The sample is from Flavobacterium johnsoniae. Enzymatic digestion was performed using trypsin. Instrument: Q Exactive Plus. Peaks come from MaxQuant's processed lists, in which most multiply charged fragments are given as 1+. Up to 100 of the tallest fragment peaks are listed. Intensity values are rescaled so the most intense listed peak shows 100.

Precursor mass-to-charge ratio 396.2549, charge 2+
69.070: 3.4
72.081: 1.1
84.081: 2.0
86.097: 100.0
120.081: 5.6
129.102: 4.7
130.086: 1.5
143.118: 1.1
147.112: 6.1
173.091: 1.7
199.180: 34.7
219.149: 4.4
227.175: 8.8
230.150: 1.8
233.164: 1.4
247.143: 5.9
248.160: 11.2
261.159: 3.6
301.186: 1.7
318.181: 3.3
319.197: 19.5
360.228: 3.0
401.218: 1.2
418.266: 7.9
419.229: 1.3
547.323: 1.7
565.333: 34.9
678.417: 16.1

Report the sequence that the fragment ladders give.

The 2+ precursor ion, m/z 396.2549, has neutral mass 790.495 Da.

Take water plus a proton (19.018) as the start and read the y series from the C-terminus:
y1 147.112: +128.094 = K
y2 248.160: +101.048 = T
y3 319.197: +71.037 = A
y4 418.266: +99.069 = V
y5 565.333: +147.067 = F
y6 678.417: +113.084 = L/I
Remaining mass between the last y ion and MH+: 113.09 = L/I

This spectrum was matched to ILFVATK, which has a computed mass of 790.495 Da. The masses do not tell L from I, so that choice is not read from the ladders.

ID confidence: 0.99
Matched peaks:
147.112: y1 +K
248.160: y2 +T
319.197: y3 +A
418.266: y4 +V
565.333: y5 +F
678.417: y6 +L
227.175: b2 +IL
129.102: y1-H2O
130.086: y1-NH3
230.150: y2-H2O
301.186: y3-H2O
547.323: y5-H2O
199.180: a2
173.091: internal AT
219.149: internal FV-CO
233.164: internal LF-CO
247.143: internal FV
261.159: internal LF
318.181: internal FVA
360.228: internal LFV
419.229: internal FVAT
72.081: immonium V
84.081: immonium K-NH3
86.097: immonium L/I
120.081: immonium F